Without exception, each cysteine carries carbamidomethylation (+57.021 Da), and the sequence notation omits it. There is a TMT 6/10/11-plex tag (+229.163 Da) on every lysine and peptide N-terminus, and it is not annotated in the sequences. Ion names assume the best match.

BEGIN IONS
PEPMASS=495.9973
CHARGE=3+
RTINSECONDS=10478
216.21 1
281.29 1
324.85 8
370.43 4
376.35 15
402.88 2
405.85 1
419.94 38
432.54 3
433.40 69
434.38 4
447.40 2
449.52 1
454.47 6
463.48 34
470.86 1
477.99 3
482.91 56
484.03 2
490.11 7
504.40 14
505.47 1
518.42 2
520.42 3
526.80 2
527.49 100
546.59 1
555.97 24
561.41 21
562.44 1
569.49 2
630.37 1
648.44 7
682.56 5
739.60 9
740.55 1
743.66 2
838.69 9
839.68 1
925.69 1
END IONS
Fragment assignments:
- y1, 376.35
- y2, 433.40
- y3, 504.40
- y4, 561.41
- y5, 648.44
- y5^2, 324.85
- b3, 569.49
- b4, 682.56
- b5, 739.60
- b5^2, 370.43
- b6, 838.69
- b6^2, 419.94
- b7, 925.69
- b7^2, 463.48
- b9^2, 527.49
- b10^2, 555.97
- b7-H2O^2, 454.47
- b8-H2O^2, 482.91
- b9-H2O^2, 518.42
- precursor-H2O^3, 490.11
- y2 M+1, 434.38
- y3 M+1, 505.47
- y4 M+1, 562.44
- b5 M+1, 740.55
- b6 M+1, 839.68
Best hit: LLLIGVSGAGK
Est. probability: 99%
Lower-ranked matches: none
Mods: only the fixed ones
Formula: C63[13C]8H126N14[15N]2O17
Share of listed intensity explained: 94%
Cleavages seen: 8 of 10
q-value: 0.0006
Protein match: Cytoplasmic dynein 1 heavy chain 1 (DYNC1H1, Q14204)
Precursor neutral mass: 1484.970 Da
Peptide ends: one end was not made by the enzyme
Residues whose order the peaks leave open: L1-L3

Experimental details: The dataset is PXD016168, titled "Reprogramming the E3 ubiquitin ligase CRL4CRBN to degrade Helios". This one is from Homo sapiens. Conditions of this sample: run type: fraction series; strain: Jurkat; material: cells; health: T-cell acute lymphoblastic leukemia cell line; time: 4 hours; tmt channels: vehicle (DMSO) x3, ALV1 1 µM, ALV2 1 µM; fraction: 20. Protein cleavage by trypsin. Instrument: Orbitrap Fusion Lumos (fragmentation by CID). Fragment m/z values are accurate only to about 0.5.